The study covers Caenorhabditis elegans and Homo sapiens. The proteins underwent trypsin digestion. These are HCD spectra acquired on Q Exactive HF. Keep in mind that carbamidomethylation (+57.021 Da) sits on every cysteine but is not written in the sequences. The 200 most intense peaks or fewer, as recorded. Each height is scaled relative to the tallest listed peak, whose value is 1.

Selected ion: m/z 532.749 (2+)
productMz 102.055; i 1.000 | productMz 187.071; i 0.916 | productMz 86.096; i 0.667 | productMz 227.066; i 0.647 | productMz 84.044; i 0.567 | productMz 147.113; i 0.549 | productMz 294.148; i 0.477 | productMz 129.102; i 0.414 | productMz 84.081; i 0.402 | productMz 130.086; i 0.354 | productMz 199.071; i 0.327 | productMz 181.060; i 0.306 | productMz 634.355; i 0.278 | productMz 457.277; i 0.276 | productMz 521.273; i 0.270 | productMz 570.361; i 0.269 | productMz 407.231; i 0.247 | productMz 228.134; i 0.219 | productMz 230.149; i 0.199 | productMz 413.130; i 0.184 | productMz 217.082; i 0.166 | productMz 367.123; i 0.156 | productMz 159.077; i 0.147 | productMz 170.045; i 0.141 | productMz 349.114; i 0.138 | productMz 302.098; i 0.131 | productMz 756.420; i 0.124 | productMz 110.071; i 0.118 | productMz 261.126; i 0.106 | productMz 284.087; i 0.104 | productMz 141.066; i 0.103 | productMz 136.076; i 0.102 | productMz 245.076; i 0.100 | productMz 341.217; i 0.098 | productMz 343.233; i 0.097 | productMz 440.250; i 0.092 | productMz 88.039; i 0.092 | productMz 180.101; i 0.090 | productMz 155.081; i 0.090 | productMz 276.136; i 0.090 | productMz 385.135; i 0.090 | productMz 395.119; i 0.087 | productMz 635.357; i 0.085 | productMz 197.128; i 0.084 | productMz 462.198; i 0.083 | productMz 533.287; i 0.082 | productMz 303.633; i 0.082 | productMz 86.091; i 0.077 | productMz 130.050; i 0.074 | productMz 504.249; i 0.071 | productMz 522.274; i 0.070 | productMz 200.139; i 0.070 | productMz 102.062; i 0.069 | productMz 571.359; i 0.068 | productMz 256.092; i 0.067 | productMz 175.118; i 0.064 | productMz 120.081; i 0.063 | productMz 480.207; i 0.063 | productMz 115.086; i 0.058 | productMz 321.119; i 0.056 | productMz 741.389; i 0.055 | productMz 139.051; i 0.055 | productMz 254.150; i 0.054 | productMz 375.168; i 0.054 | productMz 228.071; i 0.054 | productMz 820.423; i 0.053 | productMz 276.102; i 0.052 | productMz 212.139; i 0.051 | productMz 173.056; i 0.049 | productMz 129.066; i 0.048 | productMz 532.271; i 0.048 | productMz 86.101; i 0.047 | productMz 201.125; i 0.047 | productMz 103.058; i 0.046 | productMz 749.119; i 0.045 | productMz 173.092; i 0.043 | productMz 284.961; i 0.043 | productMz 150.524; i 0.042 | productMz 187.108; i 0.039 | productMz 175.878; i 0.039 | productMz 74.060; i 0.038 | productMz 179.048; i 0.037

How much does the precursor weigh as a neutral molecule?
By the relation M = (m/z − 1.00728) × 2, M is 1063.483 Da.

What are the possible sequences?
EDGELNLM[+15.9949]K
Reliability: very high
Other candidates: n/a

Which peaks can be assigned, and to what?
immonium E-H2O at 84.044, immonium K-NH3 at 84.081, immonium L/I at 86.096, immonium D at 88.039, a1 at 102.055, a1 M+1 at 103.058, y1-H2O at 129.102, y1-NH3 at 130.086, y1 at 147.113, GE-CO internal at 159.077, DG internal at 173.056, GE internal at 187.071, LN-CO internal at 200.139, a2 at 217.082, b2-H2O at 227.066, b2-H2O M+1 at 228.071, LN internal at 228.134, y2-CH4SO at 230.149, b2 at 245.076, LM[+15.9949] internal at 261.126, y2-H2O at 276.136, b3-H2O at 284.087, y2 at 294.148, b3 at 302.098, LNL internal at 341.217, y3-CH4SO at 343.233, NLM[+15.9949] internal at 375.168, y3 at 407.231, b4-H2O at 413.130, y4-CH4SO at 457.277, y4-NH3 at 504.249, y4 at 521.273, y4 M+1 at 522.274, y5-CH4SO at 570.361, y5-CH4SO M+1 at 571.359, y5 at 634.355, y5 M+1 at 635.357, y7-CH4SO at 756.420, y7 at 820.423

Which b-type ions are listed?
b2 and b3.

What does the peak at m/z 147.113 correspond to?
The peak at m/z 147.113 is assigned to y1, which represents the last residue (K), charge 1+.

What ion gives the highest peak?
The ion at m/z 102.055 is a1, corresponding to the first residue (E), charge 1+, minus CO.

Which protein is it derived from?
FACT complex subunit SPT16 (SUPT16H, Q9Y5B9, Homo sapiens), residues 176 to 184.